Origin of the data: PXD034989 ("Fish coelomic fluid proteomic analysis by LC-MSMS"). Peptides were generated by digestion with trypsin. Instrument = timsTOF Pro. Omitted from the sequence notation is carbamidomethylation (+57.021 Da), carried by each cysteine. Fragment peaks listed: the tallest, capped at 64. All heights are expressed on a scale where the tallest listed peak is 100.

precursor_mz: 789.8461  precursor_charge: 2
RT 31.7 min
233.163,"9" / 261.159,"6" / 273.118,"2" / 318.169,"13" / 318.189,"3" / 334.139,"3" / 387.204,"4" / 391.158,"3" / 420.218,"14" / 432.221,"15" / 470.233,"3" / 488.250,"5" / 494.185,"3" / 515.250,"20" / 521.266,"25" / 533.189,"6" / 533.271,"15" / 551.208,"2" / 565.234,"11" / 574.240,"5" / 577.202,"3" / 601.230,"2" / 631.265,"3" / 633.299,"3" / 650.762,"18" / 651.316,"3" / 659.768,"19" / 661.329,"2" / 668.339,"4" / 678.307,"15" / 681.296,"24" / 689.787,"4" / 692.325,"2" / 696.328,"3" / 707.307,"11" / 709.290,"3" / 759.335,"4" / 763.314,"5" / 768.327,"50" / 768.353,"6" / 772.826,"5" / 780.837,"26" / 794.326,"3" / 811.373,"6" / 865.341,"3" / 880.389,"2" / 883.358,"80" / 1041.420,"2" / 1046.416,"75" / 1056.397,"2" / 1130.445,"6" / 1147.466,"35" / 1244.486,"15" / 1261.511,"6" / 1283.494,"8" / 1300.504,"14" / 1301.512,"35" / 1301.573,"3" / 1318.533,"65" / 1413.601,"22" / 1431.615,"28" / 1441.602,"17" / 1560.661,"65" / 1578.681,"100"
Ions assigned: 233.163: a2, 261.159: b2, 273.118: internal GNT, 420.218: y4, 432.221: b4, 494.185: internal NTYD, 521.266: y5, 533.271: b5, 565.234: y10-H2O 2+, 574.240: y10 2+, 631.265: y11 2+, 650.762: y12-H2O 2+, 659.768: y12 2+, 668.339: a6, 681.296: y6, 696.328: b6, 707.307: y13-H2O 2+, 768.327: y7, 780.837: precursor-H2O 2+, 794.326: b7-NH3, 811.373: b7, 865.341: y8-H2O, 880.389: b8-H2O, 883.358: y8, 1046.416: y9, 1130.445: y10-NH3, 1147.466: y10, 1244.486: y11-NH3, 1261.511: y11, 1300.504: y12-H2O, 1301.512: y12-NH3, 1318.533: y12, 1413.601: y13-H2O, 1431.615: y13, 1578.681: precursor
Plausible peptides:
- FLGNTYDSCTTSGR - 0.99
Mods: only the fixed ones; Monoisotopic mass: 1577.6780 Da; Precursor mass error: -0.2 ppm; Bond coverage: 10 of 13; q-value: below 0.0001; Measured neutral mass: 1577.678 Da; Residues the ladder does not order: T11-R14